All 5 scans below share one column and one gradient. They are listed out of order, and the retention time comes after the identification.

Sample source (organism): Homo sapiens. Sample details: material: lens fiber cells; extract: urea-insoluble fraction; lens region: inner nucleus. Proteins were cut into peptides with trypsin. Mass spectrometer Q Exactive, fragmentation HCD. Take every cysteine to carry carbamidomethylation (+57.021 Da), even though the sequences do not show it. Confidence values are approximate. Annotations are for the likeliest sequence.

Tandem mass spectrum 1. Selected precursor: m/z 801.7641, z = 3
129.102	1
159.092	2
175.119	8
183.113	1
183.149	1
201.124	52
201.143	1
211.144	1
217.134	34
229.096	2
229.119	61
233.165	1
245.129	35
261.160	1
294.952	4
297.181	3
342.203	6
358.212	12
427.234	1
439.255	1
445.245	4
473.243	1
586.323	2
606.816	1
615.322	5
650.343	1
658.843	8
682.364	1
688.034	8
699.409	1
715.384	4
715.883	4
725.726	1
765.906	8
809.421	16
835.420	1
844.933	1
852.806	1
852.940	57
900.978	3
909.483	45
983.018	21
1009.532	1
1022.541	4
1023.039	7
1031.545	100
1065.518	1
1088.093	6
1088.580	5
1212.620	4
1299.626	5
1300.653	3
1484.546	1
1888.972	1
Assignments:
ion	m/z
y(1)	175.119
int(LP-CO)	183.149
a(2)	201.124
int(LP)	211.144
int(PF-CO)	217.134
b(2)	229.119
int(FL-CO)	233.165
int(PF)	245.129
int(FL)	261.160
b(3)	342.203
int(LPF)	358.212
b(4)	439.255
int(PFLS)	445.245
b(5)	586.323
y(9)-NH3++	606.816
y(9)++	615.322
y(10)++	658.843
y(17)+++	688.034
b(6)	699.409
y(11)++	715.384
y(11)++ iso1	715.883
y(18)+++	725.726
y(12)++	765.906
y(13)++	809.421
y(14)++	852.940
y(15)-NH3++	900.978
y(15)++	909.483
y(16)++	983.018
y(17)-H2O++	1022.541
y(17)-NH3++	1023.039
y(17)++	1031.545
y(18)++	1088.093
y(9)-NH3	1212.620
Top candidate: DLLPFLSSTISPYYRQSLFR
ID confidence: very high, 99%
Lower-ranked matches: none found
Retention time: 65.7 min

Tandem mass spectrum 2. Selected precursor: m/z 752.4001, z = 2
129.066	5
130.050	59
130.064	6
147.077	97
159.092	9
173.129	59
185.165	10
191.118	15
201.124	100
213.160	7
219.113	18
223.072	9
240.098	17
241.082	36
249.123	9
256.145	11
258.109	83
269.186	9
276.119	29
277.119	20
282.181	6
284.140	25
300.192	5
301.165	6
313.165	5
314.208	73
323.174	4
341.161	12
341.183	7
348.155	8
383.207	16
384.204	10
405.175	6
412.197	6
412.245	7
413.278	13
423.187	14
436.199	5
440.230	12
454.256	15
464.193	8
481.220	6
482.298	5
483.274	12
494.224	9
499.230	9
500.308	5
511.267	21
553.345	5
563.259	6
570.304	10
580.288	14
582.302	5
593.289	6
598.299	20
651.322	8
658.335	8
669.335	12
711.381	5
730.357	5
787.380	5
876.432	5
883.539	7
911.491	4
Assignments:
ion	m/z
y(1)-H2O	129.066
y(1)-NH3	130.050
y(1)	147.077
Imm-W	159.092
a(2)	173.129
int(IV-CO)	185.165
int(AF-CO)	191.118
b(2)	201.124
int(IV)	213.160
int(AF)	219.113
int(FE-CO)	249.123
int(PW-CO)	256.145
y(2)-H2O	258.109
y(2)	276.119
int(FE)	277.119
int(IVS-H2O)	282.181
int(PW)	284.140
int(IVS)	300.192
b(3)	314.208
int(GPW)	341.161
int(AFE)	348.155
int(PWV)	383.207
y(3)-H2O	405.175
int(AGPW)	412.197
b(4)	413.278
y(3)	423.187
int(GPWV)	440.230
b(5)-H2O	482.298
y(4)	494.224
b(5)	500.308
y(5)	593.289
int(PWVAFE)	730.357
y(7)	876.432
b(9)	911.491
Top candidate: SIIVSAGPWVAFEQ
ID confidence: very high, 99%
Lower-ranked matches: none found
Retention time: 60.8 min

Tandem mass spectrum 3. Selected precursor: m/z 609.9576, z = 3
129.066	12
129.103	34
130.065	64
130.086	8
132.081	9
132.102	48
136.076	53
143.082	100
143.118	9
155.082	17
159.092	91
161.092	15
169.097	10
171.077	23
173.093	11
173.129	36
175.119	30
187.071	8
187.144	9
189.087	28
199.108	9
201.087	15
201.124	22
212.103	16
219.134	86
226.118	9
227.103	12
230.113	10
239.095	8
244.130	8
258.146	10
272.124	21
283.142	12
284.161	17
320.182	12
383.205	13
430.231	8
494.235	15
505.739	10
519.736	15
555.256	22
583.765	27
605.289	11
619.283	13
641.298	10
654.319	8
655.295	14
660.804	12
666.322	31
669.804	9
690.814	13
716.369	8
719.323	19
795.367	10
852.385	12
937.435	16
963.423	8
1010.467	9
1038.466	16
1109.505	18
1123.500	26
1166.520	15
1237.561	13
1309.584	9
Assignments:
ion	m/z
y(1)	132.102
b(2)	143.082
Imm-W	159.092
y(2)-H2O	201.124
int(GAT-H2O)	212.103
y(2)	219.134
int(GAT)	230.113
a(3)	244.130
b(3)	272.124
y(3)	320.182
int(PER)	383.205
y(5)-H2O	430.231
b(6)	654.319
b(12)++	655.295
int(PERPAD)	666.322
b(13)++	690.814
b(14)++	719.323
b(9)	937.435
b(11)	1123.500
b(12)	1309.584
Top candidate: AAEPERPADEGWAGATSL
ID confidence: very high, 99%
Lower-ranked matches: none found
Retention time: 43.8 min

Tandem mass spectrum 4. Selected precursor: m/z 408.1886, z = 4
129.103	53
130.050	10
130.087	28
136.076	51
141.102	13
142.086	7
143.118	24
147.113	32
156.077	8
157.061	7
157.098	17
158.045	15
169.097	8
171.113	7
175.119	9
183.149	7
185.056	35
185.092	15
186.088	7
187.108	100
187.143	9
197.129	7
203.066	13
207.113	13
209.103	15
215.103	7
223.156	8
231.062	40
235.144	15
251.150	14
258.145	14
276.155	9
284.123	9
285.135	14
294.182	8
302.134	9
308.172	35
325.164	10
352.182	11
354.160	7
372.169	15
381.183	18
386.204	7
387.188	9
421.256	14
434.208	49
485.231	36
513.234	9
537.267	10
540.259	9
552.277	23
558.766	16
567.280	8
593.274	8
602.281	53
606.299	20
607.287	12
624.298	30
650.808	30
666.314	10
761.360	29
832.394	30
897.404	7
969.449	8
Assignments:
ion	m/z
y(1)-H2O	129.103
y(1)-NH3	130.087
Imm-Y	136.076
y(1)	147.113
int(PS-CO)	157.098
int(PS)	185.092
int(DV-CO)	187.108
int(VP)	197.129
a(2)	203.066
int(HA)	209.103
int(DV)	215.103
b(2)	231.062
y(2)-H2O	258.145
y(2)	276.155
int(FH)	285.135
a(3)	302.134
int(SFH)	372.169
y(6)++	381.183
y(3)-H2O	386.204
y(3)-NH3	387.188
y(11)+++	434.208
y(8)++	485.231
int(PSFHA)	540.259
y(9)++	558.766
y(4)	567.280
y(10)-H2O++	593.274
y(10)++	602.281
y(5)	624.298
y(11)++	650.808
y(6)	761.360
y(7)	832.394
y(8)	969.449
Top candidate: DDVPSFHAHGYQEK
ID confidence: very high, 99%
Lower-ranked matches: none found
Retention time: 32.6 min

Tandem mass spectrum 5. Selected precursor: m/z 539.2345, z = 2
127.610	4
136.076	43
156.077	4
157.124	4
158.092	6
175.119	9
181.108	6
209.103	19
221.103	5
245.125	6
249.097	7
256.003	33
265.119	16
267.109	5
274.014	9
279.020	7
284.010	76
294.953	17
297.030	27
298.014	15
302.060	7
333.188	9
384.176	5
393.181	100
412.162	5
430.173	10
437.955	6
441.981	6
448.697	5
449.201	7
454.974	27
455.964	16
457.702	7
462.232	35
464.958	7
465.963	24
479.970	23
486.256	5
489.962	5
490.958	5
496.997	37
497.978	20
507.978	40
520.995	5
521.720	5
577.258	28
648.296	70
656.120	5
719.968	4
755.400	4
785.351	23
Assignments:
ion	m/z
Imm-Y	136.076
y(1)-NH3	158.092
y(1)	175.119
int(HA-CO)	181.108
int(HA)	209.103
y(2)-NH3	245.125
int(EH-H2O)	249.097
a(2)	265.119
int(EH)	267.109
y(3)	333.188
y(7)-H2O++	384.176
y(7)++	393.181
b(3)-H2O	412.162
b(3)	430.173
y(8)-H2O++	448.697
y(8)++	457.702
y(4)	462.232
y(5)	577.258
y(6)	648.296
y(7)	785.351
Top candidate: YEHADEASR
ID confidence: very high, 99%
Lower-ranked matches: none found
Retention time: 16.8 min